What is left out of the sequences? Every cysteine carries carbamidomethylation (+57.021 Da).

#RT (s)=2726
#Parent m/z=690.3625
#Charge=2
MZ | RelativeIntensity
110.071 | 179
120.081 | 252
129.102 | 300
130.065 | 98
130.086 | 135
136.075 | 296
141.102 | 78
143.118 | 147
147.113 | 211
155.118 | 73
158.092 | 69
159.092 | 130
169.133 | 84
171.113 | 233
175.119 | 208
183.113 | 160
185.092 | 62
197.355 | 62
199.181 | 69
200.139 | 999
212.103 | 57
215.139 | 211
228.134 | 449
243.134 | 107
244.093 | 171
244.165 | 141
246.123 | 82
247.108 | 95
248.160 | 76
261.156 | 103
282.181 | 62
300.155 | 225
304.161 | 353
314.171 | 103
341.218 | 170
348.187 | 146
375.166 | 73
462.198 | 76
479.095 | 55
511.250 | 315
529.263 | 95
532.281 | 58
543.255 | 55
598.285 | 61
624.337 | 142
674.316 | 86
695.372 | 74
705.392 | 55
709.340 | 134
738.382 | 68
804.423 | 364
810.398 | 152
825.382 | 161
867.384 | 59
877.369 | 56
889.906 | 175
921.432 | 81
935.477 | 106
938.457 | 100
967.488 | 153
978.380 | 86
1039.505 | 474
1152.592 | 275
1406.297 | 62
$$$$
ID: NLLTQDAIYSNK
Probability correct: 0.99
Elemental formula: C60H98N16O21; Theoretical neutral mass: 1378.7092 Da; Error: +0.9 ppm; Bond coverage: 10 of 11; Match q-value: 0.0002; Taxon: Brassica napus; Peptide ends: one end was not made by the enzyme; Order not fixed by the main ion series: N1-L2
Annotation:
ion	m/z
y_1-H2O+	129.102
y_1-NH3+	130.086
immonium Y	136.075
y_1+	147.113
a_2+	200.139
int. LT	215.139
b_2+	228.134
int. QD	244.093
y_2+	261.156
int. DAI	300.155
b_3+	341.218
y_3+	348.187
y_4+	511.250
y_5+	624.337
y_6+	695.372
b_7-H2O+	738.382
y_7+	810.398
y_8-NH3+	921.432
y_8+	938.457
y_9+	1039.505
y_10+	1152.592

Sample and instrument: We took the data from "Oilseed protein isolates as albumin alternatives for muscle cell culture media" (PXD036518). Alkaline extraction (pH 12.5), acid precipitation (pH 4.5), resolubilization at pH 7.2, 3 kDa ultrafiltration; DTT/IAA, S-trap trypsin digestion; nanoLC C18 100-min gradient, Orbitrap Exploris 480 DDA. Sample conditions: organism: Brassica napus; material: rapeseed protein isolate; extract: alkaline extraction, acid precipitation, soluble at pH 7.2, ultrafiltration 3 kDa. The protease used was trypsin. For these measurements the instrument was Orbitrap Exploris 480 and fragmentation was done by HCD.